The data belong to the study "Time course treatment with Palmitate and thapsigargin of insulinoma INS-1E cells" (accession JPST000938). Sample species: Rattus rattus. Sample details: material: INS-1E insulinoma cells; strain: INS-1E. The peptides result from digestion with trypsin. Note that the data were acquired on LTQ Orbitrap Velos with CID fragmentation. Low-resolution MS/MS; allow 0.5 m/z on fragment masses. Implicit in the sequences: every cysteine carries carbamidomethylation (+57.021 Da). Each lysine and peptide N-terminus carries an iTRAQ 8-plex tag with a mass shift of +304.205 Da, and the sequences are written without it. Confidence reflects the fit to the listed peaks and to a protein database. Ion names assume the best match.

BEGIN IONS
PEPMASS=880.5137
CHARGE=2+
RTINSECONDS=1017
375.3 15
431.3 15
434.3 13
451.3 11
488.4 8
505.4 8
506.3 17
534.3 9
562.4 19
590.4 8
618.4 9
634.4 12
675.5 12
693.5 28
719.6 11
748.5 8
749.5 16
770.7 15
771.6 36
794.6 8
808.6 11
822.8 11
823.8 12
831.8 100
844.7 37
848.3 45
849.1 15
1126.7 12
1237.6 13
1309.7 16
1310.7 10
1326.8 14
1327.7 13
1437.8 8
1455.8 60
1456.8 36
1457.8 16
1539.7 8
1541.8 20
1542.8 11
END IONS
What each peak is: 451.3 [y_1], 1126.7 [y_4], 1326.8 [y_6], 434.3 [b_1], 505.4 [b_2], 634.4 [b_3], 748.5 [b_4], 1309.7 [b_6], 562.4 [y_2-H2O], 488.4 [b_2-NH3], 1310.7 [b_6 13C], 1327.7 [y_6 13C]
Call: EAENKEK (prob. 90%)
Modified residues: only the fixed ones
Elemental formula: C55[13C]21H130N19[15N]3O24
Observed mass: 1759.013 Da